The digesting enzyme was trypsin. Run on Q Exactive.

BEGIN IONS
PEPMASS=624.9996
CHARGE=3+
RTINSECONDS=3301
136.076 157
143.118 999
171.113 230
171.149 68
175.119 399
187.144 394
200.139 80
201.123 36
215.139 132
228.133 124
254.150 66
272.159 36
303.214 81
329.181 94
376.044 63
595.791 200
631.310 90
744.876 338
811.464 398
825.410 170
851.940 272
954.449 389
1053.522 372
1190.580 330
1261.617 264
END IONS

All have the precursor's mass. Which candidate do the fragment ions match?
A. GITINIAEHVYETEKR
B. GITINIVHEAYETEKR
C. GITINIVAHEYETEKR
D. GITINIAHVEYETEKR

GITINIAHVEYETEKR, candidate D. Ion types: b and y; matched: 11 for A, 9 for B, 10 for C and 13 for D.

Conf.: 99%
Ion assignments: 143.118 = a2, 175.119 = y1, 187.144 = internal IT-CO, 954.449 = y7, 1053.522 = y8, 744.876 = y12(2+), 1190.580 = y9, 851.940 = y14(2+), 1261.617 = y10, 171.113 = b2, 595.791 = y9(2+), 825.410 = y6, 136.076 = imm(Y), 215.139 = internal IT, 228.133 = internal IN, 329.181 = internal TIN, 631.310 = y10(2+), 303.214 = y2, 200.139 = internal IN-CO, 254.150 = b3-H2O, 272.159 = b3